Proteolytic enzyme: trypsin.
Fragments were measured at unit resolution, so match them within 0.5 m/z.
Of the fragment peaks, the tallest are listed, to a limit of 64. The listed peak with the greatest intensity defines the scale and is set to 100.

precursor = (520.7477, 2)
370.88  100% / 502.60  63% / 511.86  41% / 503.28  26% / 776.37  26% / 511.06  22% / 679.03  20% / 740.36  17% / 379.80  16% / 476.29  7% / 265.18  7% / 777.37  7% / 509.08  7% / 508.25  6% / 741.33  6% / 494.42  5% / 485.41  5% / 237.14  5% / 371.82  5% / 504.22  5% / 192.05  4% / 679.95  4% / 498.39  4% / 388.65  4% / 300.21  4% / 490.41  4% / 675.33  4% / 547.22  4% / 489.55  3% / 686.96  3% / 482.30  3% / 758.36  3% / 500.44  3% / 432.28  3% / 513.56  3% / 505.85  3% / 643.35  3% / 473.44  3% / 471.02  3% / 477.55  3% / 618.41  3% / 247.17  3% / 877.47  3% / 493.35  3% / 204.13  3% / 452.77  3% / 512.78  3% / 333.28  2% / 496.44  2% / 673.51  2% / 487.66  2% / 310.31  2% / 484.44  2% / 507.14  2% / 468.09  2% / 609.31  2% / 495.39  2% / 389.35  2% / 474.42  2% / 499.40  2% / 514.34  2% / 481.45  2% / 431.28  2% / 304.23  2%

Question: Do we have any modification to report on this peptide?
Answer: Negative.

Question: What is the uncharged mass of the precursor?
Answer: By the relation M = (m/z − 1.00728) × 2, M is 1039.481 Da.

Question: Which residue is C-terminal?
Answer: Lysine [K].

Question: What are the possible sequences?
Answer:
- YTTQDVEGK (firm)

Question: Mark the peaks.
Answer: 204.13: y(2), 237.14: a(2), 247.17: b(2)-H2O, 265.18: b(2), 333.28: y(3), 379.80: y(7)-H2O^2+, 432.28: y(4), 476.29: b(4)-H2O, 494.42: b(4), 495.39: b(4) iso1, 511.86: p-H2O^2+, 609.31: b(5), 675.33: y(6), 776.37: y(7), 777.37: y(7) iso1

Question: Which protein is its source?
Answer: T-cell immunomodulatory protein (CGI_10008651, K1QFE5), residues 492 to 500 (other genes whose proteins hold it: 1).

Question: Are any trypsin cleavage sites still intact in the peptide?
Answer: No site was missed.

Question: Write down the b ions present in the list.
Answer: b2, b4 and b5.

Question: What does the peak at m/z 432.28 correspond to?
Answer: The m/z 432.28 peak is y(4), meaning the last 4 residues (VEGK), charge 1+.